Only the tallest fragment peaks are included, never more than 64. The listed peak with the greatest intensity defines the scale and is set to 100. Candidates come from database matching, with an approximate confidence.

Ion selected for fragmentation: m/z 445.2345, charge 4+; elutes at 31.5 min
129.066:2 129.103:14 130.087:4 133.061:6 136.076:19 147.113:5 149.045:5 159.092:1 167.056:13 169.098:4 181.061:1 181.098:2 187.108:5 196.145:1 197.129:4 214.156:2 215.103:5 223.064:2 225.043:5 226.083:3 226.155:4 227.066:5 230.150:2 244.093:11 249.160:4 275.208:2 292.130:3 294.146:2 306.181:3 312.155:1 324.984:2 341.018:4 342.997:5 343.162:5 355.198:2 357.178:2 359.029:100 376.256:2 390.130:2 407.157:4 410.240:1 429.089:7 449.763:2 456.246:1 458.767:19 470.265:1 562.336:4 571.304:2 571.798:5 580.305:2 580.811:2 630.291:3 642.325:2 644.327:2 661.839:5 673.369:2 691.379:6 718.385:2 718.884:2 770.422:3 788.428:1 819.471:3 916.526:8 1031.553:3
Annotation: 147.113 is y1+ +K | 275.208 is y2+ +K | 376.256 is y3+ +T | 562.336 is y4+ +W | 691.379 is y5+ +E | 819.471 is y6+ +K | 410.240 is y6++ | 916.526 is y7+ +P | 458.767 is y7++ | 306.181 is y7+++ | 1031.553 is y8+ +D | 580.305 is y9++ +Q | 661.839 is y10++ +Y | 718.385 is y11++ +L | 215.103 is b2+ +VD | 343.162 is b3+ +Q | 456.246 is b4+ +L | 129.103 is y1-H2O+ | 130.087 is y1-NH3+ | 673.369 is y5-H2O+ | 449.763 is y7-H2O++ | 571.304 is y9-H2O++ | 571.798 is y9-NH3++ | 187.108 is a2+ | 355.198 is internal-PKE | 357.178 is internal-DQL | 407.157 is internal-YQD | 642.325 is internal-PKEWT | 770.422 is internal-PKEWTK | 136.076 is Y immonium | 159.092 is W immonium | 580.811 is y9++ iso1 | 718.884 is y11++ iso1
Top hit: VDQLYQDPKEWTKK
ID confidence: 99%
Chemical formula: C81H124N20O25
Calculated mass: 1776.9046 Da
Order not shown by the fragments: V1-D2

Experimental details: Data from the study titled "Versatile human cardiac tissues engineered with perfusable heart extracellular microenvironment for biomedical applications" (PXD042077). Sample species: Sus scrofa domesticus. Recorded for this sample: material: decellularized heart extracellular matrix hydrogel. The protease used was trypsin. Precursors were fragmented using HCD; instrument: Q Exactive HF.